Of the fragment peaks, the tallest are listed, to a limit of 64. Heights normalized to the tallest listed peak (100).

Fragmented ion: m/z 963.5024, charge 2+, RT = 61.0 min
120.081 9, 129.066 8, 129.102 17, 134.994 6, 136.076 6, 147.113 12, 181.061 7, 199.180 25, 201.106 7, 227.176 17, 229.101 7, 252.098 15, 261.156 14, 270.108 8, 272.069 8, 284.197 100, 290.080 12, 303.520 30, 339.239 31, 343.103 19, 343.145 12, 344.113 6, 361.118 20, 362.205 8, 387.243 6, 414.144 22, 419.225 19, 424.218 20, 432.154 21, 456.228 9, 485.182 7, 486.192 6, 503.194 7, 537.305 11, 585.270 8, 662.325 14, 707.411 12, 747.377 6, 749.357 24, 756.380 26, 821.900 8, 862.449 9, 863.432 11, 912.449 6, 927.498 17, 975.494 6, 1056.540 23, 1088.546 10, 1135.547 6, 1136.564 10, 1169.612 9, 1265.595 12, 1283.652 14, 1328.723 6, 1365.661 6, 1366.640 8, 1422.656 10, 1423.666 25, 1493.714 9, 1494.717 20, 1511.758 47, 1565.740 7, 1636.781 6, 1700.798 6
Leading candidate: no reliable match
Precursor neutral mass: 1924.990 Da

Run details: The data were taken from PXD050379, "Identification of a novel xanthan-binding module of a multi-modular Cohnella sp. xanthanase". The material is from Cohnella sp. Peptides were generated by digestion with trypsin. Recorded with HCD fragmentation (instrument: Q Exactive HF).